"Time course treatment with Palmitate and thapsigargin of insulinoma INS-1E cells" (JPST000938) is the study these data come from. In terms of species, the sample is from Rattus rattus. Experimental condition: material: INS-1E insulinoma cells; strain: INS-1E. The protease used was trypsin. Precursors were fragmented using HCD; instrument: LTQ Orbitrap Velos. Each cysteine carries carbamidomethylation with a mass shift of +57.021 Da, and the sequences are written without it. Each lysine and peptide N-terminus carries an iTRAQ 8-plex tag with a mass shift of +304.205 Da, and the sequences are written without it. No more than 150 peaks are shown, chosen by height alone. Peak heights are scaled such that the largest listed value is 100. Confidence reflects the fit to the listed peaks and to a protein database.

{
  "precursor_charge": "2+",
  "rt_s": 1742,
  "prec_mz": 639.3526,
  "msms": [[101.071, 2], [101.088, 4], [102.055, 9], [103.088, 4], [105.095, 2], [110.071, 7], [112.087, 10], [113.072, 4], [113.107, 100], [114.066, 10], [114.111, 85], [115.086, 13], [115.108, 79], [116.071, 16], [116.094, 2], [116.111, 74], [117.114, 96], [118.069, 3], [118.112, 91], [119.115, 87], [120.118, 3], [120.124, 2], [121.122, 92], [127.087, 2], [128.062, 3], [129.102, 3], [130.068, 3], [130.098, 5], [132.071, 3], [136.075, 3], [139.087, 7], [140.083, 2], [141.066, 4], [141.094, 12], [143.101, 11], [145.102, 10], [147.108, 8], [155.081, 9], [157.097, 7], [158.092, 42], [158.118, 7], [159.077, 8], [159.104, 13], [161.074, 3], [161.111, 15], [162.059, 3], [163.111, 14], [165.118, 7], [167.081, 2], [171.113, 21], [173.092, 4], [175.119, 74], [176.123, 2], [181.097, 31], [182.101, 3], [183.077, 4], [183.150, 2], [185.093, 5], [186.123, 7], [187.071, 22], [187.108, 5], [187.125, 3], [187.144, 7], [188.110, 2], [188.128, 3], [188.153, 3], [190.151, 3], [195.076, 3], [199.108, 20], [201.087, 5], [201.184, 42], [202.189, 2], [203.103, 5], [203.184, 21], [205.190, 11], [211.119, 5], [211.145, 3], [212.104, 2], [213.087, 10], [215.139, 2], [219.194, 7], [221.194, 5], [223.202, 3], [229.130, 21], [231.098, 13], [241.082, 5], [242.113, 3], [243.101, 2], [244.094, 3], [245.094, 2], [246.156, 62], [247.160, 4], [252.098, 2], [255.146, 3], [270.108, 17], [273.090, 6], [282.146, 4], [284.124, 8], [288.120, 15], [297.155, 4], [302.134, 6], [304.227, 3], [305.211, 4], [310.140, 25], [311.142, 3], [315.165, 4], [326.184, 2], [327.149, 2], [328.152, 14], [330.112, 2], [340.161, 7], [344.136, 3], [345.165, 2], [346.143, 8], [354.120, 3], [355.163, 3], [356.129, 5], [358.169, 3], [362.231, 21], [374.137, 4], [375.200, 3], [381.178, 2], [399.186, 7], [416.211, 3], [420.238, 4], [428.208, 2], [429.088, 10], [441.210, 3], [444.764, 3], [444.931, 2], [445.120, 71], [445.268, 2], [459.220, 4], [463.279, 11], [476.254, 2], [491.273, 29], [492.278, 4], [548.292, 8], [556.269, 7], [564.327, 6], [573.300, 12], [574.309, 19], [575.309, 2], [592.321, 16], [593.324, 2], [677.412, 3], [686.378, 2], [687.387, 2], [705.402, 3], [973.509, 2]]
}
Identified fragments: 113.107 reporter ion, 117.114 reporter ion, 121.122 reporter ion, 118.112 reporter ion, 119.115 reporter ion, 114.111 reporter ion, 115.108 reporter ion, 175.119 y1, 116.111 reporter ion, 246.156 y2, 158.092 y1-NH3, 491.273 b2, 310.140 PTE-H2O internal, 362.231 b1, 229.130 y2-NH3, 574.309 b3-H2O, 592.321 b3, 328.152 PTE internal, 573.300 y5, 463.279 a2, 112.087 imm. R-NH3, 102.055 imm. E, 284.124 TEA-H2O internal, 399.186 PTEA internal, 556.269 y5-NH3, 564.327 a3, 302.134 TEA internal, 247.160 y2+i, 305.211 cleaved tag, 492.278 b2+i, 459.220 y4-NH3, 358.169 y3-NH3, 375.200 y3, 705.402 b4, 677.412 a4, 311.142 PTE-H2O internal+i, 120.118 reporter ion, 687.387 b4-H2O, 686.378 y6, 593.324 b3+i, 476.254 y4, 575.309 b3-H2O+i, 176.123 y1+i
Ranking:
1. GETLPTEAR, probability 99%
Chemical formula: C47[13C]7H92N15[15N]O19; Monoisotopic mass: 1276.6930 Da; Cleavages seen: 8 of 8; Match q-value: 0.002; From protein: 5'-3' exoribonuclease 1 (Xrn1, D4ABN8); Protein positions: 119-127